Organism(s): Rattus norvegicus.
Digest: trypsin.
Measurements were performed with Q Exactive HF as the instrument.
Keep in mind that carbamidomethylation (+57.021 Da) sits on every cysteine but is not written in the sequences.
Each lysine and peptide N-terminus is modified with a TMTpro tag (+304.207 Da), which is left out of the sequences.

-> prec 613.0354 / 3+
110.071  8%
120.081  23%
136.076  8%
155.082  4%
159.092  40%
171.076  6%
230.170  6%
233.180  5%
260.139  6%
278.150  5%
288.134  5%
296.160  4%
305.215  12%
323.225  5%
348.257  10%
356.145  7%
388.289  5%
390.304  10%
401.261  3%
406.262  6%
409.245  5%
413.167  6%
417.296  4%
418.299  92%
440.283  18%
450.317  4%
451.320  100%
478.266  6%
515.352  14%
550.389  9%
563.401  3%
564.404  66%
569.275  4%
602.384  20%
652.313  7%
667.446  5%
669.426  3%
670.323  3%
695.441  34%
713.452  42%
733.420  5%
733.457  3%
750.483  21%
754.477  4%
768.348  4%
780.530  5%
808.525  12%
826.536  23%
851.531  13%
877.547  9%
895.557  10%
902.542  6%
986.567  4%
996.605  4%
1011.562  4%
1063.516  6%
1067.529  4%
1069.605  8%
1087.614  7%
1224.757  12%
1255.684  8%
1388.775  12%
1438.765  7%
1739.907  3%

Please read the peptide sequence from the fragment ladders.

With m/z 613.0354 and charge 3+, the precursor has a neutral mass of 1836.084 Da.

y series read C-terminus first; origin at water plus a proton (19.018):
y1 451.320: +432.302 = K(+304.21)
y2 564.404: +113.084 = L/I
y3 750.483: +186.079 = W
y4 851.531: +101.048 = T
y5 1011.562: +160.031 = C(+57.02)
Delta (MH+ - last y): 825.53 = a gap (residues unknown)

The b ladder begins at 1.007 (a proton) and is read from the N-terminus:
b1 418.299: +417.292 = L/I with the terminal +304.21
b2 515.352: +97.053 = P
b4 713.452: +198.100 = possibly P + T (order not shown)
b5 826.536: +113.084 = L/I
b6 986.567: +160.031 = C(+57.02)
b7 1087.614: +101.047 = T
Gap between the last b ion and the whole peptide (MH+, less water): 731.47 = a gap (residues unknown)

The steps fix LP<198.100>LCTWLK, where a mass stands for residues that they leave open. L is written for L/I.

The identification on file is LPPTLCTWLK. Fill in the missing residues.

PT weighs 198.100, for the gap of 198.100.
The peptide's calculated mass is 1836.083 Da.

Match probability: 99%
What each peak is: 159.092: immonium W | 260.139: internal TW-CO | 278.150: internal PPT-H2O | 288.134: internal TW | 296.160: internal PPT | 305.215: whole tag | 390.304: a1 | 409.245: internal PPTL | 418.299: b1 | 451.320: y1 | 515.352: b2 | 564.404: y2 | 569.275: internal PPTLC | 670.323: internal PPTLCT | 695.441: b4-H2O | 713.452: b4 | 733.457: y3-NH3 | 750.483: y3 | 808.525: b5-H2O | 826.536: b5 | 851.531: y4 | 986.567: b6 | 1011.562: y5 | 1069.605: b7-H2O | 1087.614: b7 | 1255.684: b8-H2O